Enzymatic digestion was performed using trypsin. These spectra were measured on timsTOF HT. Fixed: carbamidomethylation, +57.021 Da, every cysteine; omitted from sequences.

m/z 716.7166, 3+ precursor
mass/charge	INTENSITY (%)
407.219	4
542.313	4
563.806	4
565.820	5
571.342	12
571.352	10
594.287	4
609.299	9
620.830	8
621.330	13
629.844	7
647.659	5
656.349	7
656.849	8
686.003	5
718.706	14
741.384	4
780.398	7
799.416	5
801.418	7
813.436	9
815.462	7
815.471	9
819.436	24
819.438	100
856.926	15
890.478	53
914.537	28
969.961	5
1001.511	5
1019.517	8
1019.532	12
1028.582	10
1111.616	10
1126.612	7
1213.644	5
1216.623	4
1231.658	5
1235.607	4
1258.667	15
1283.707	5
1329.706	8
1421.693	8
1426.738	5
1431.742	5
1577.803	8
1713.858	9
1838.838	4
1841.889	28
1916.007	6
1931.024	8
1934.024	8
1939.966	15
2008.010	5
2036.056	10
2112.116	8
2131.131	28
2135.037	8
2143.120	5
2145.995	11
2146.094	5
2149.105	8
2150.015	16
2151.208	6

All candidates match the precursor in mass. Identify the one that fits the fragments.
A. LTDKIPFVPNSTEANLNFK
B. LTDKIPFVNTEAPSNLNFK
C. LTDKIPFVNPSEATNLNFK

Best fit: B
In terms of matched b and y ions, the counts are 6 for A, 14 for B and 7 for C.

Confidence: very high, 99%
Ion assignments:
571.342 → b5
609.299 → y11-NH3++
620.830 → b11-H2O++
621.330 → b11-NH3++
629.844 → b11++
656.349 → b12-H2O++
656.849 → b12-NH3++
780.398 → y14-H2O++
801.418 → y7-H2O
815.462 → b7
819.436 → y7
890.478 → y8
914.537 → b8
1001.511 → b18++
1019.517 → y9
1028.582 → b9
1111.616 → b10-H2O
1258.667 → b11
1329.706 → b12
1426.738 → b13
1577.803 → y14
1916.007 → y17-H2O
1934.024 → y17